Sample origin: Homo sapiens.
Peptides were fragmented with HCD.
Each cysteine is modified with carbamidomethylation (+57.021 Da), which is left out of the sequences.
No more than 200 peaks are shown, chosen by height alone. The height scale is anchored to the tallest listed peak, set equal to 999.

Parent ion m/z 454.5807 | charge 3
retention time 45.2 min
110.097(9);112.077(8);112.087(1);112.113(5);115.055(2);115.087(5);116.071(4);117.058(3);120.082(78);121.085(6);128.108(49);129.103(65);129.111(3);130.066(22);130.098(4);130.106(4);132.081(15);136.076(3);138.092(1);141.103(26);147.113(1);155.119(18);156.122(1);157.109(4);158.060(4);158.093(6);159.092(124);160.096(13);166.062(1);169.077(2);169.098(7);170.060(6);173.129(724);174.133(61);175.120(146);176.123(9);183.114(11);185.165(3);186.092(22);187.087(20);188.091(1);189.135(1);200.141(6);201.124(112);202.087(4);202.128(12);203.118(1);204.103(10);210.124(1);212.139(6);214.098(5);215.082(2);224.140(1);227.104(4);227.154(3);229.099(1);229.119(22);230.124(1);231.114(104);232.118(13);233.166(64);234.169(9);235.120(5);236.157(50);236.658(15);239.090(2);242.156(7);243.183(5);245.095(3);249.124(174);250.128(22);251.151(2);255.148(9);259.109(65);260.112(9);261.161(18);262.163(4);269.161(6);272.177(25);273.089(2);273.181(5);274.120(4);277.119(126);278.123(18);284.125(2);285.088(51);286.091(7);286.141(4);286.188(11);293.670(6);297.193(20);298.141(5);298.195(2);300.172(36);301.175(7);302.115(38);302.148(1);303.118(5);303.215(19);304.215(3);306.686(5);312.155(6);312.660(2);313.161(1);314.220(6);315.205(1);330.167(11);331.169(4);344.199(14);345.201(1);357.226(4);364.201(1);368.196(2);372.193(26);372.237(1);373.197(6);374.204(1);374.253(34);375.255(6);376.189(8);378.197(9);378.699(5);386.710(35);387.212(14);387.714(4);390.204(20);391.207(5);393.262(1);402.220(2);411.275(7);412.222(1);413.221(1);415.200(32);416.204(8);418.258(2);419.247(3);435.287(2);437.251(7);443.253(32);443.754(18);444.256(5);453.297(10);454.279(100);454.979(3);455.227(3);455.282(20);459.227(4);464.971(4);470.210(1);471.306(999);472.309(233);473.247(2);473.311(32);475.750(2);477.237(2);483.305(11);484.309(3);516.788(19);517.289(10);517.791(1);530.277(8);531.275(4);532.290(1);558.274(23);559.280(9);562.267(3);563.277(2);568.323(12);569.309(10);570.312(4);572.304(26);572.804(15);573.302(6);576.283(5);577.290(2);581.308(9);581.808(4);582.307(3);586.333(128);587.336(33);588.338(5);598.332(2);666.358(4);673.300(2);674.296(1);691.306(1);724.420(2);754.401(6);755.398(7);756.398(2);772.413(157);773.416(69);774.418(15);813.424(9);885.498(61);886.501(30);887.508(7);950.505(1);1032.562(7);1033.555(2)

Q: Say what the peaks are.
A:
| m/z | ion |
|---|---|
| 175.120 | y1 |
| 303.215 | y2 |
| 374.253 | y3 |
| 471.306 | y4 |
| 236.157 | y4++ |
| 586.333 | y5 |
| 293.670 | y5++ |
| 772.413 | y6 |
| 386.710 | y6++ |
| 885.498 | y7 |
| 443.253 | y7++ |
| 1032.562 | y8 |
| 516.788 | y8++ |
| 581.308 | y9++ |
| 201.124 | b2 |
| 330.167 | b3 |
| 477.237 | b4 |
| 157.109 | y1-H2O |
| 158.093 | y1-NH3 |
| 286.188 | y2-NH3 |
| 357.226 | y3-NH3 |
| 453.297 | y4-H2O |
| 568.323 | y5-H2O |
| 569.309 | y5-NH3 |
| 754.401 | y6-H2O |
| 378.197 | y6-NH3++ |
| 183.114 | b2-H2O |
| 312.155 | b3-H2O |
| 459.227 | b4-H2O |
| 173.129 | a2 |
| 141.103 | PA-CO internal |
| 169.098 | PA internal |
| 200.141 | AK internal |
| 229.119 | VE internal |
| 233.166 | FL-CO internal |
| 249.124 | EF-CO internal |
| 259.109 | EF-H2O internal |
| 261.161 | FL internal |
| 272.177 | LW-CO internal |
| 274.120 | WD-CO internal |
| 277.119 | EF internal |
| 284.125 | DPA internal |
| 297.193 | PAK internal |
| 300.172 | LW internal |
| 302.115 | WD internal |
| 372.193 | EFL-H2O internal |
| 376.189 | VEF internal |
| 390.204 | EFL internal |
| 412.222 | DPAK internal |
| 415.200 | LWD internal |
| 562.267 | FLWD internal |
| 576.283 | EFLW internal |
| 112.087 | imm(R-NH3) |
| 120.082 | imm(F) |
| 159.092 | imm(W) |
| 121.085 | imm(F) M+1 |
| 160.096 | imm(W) M+1 |
| 174.133 | a2 M+1 |
| 176.123 | y1 M+1 |
| 202.128 | b2 M+1 |
| 230.124 | VE internal M+1 |
| 234.169 | FL-CO internal M+1 |
| 236.658 | y4++ M+1 |
| 250.128 | EF-CO internal M+1 |
| 260.112 | EF-H2O internal M+1 |
| 262.163 | FL internal M+1 |
| 273.181 | LW-CO internal M+1 |
| 278.123 | EF internal M+1 |
| 298.195 | PAK internal M+1 |
| 301.175 | LW internal M+1 |
| 303.118 | WD internal M+1 |
| 304.215 | y2 M+1 |
| 313.161 | b3-H2O M+1 |
| 331.169 | b3 M+1 |
| 373.197 | EFL-H2O internal M+1 |
| 375.255 | y3 M+1 |
| 378.699 | y6-NH3++ M+1 |
| 387.212 | y6++ M+1 |
| 387.714 | y6++ M+2 |
| 391.207 | EFL internal M+1 |
| 416.204 | LWD internal M+1 |
| 443.754 | y7++ M+1 |
| 444.256 | y7++ M+2 |
| 472.309 | y4 M+1 |
| 473.311 | y4 M+2 |
| 517.289 | y8++ M+1 |
| 517.791 | y8++ M+2 |
| 570.312 | y5-NH3 M+1 |
| 577.290 | EFLW internal M+1 |
| 581.808 | y9++ M+1 |
| 582.307 | y9++ M+2 |
| 587.336 | y5 M+1 |
| 588.338 | y5 M+2 |
| 773.416 | y6 M+1 |
| 774.418 | y6 M+2 |
| 886.501 | y7 M+1 |
| 887.508 | y7 M+2 |

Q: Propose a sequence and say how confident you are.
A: TVEFLWDPAKR
Estimated probability: 99%
Alternative assignments: n/a

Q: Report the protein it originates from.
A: Alpha-globin transcription factor CP2 (TFCP2, Q12800), residues 172 to 182.